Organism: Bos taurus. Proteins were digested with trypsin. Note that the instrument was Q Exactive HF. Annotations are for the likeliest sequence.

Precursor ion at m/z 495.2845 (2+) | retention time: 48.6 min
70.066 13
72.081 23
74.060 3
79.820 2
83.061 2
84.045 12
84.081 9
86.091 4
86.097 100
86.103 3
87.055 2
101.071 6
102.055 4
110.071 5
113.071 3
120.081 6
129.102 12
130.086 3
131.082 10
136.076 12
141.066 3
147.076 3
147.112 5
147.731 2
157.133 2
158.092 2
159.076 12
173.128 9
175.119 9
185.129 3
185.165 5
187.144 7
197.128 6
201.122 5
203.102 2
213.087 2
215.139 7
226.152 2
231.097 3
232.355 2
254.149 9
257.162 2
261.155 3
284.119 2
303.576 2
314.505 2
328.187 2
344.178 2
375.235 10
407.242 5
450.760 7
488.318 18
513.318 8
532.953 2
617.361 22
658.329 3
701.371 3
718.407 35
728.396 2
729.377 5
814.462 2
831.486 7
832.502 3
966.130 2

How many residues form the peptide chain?
The peptide is 9 residues long.

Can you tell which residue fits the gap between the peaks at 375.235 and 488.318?
Between the peaks lies a gap of 113.083, matching leucine or isoleucine (L/I), for which the residue mass is 113.084.

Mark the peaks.
74.06 (immonium T); 84.05 (immonium E-H2O); 86.10 (immonium L/I); 102.06 (immonium E); 131.08 (a2); 141.07 (b2-H2O); 158.09 (y1-NH3); 159.08 (b2); 173.13 (int SL-CO); 175.12 (y1); 187.14 (int LT-CO); 197.13 (int LT-H2O); 201.12 (int SL); 203.10 (int TE-CO); 213.09 (int TE-H2O); 215.14 (int LT); 231.10 (int TE); 254.15 (b3-H2O); 375.24 (y3); 407.24 (y7-H2O²⁺); 450.76 (y8-H2O²⁺); 488.32 (y4); 617.36 (y5); 718.41 (y6); 814.46 (y7-NH3); 831.49 (y7)

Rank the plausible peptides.
ASLTELSLR
Confidence: 0.99

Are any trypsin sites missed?
No missed sites.

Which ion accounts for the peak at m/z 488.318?
At m/z 488.318 the ion is y4, which denotes the last 4 residues (LSLR), charge 1+.

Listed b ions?
b2.